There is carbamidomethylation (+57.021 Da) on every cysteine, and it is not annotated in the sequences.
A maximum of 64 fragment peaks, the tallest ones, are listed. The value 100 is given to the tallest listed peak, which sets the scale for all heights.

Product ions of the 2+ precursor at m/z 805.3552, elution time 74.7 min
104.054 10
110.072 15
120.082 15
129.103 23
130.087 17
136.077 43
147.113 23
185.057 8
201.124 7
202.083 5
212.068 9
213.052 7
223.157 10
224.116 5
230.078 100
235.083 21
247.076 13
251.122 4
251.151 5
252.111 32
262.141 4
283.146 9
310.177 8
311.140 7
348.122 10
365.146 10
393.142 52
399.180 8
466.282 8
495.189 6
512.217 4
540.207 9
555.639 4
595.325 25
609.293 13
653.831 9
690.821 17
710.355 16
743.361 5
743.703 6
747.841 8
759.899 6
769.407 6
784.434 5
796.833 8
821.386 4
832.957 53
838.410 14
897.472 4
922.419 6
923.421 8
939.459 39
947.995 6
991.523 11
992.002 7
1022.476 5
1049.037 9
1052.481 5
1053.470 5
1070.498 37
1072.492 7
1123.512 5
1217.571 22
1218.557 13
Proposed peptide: DNYFMTQN(deam)ERYK
Match confidence: 0.99
Monoisotopic mass: 1608.6879 Da
Mass error: +5.0 ppm
Share of listed intensity explained: 64%
Source protein: Peroxisomal acyl-coenzyme A oxidase 2 (ACOX2, Q99424)
Residues: 67-78
Taxon: Homo sapiens
Precursor neutral mass: 1608.696 Da
Stretches of unproven order: none
Matched peaks:
- Imm-M, 104.054
- Imm-F, 120.082
- y(1)-H2O, 129.103
- y(1)-NH3, 130.087
- Imm-Y, 136.077
- y(1), 147.113
- a(2), 202.083
- b(2)-H2O, 212.068
- b(2)-NH3, 213.052
- b(2), 230.078
- YF-CO internal, 283.146
- y(2), 310.177
- YF internal, 311.140
- a(3), 365.146
- b(3), 393.142
- y(3), 466.282
- a(4), 512.217
- b(4), 540.207
- y(4), 595.325
- y(9)²⁺, 609.293
- y(10)²⁺, 690.821
- y(5), 710.355
- y(11)²⁺, 747.841
- precursor-NH3²⁺, 796.833
- y(6)-NH3, 821.386
- y(6), 838.410
- y(7)-NH3, 922.419
- y(7), 939.459
- y(8)-H2O, 1052.481
- y(8)-NH3, 1053.470
- y(8), 1070.498
- y(9), 1217.571

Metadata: Species of origin: Homo sapiens. Sample conditions: method: Q Exactive, LC-MS/MS. The peptides result from digestion with trypsin. How were the ions fragmented? By HCD.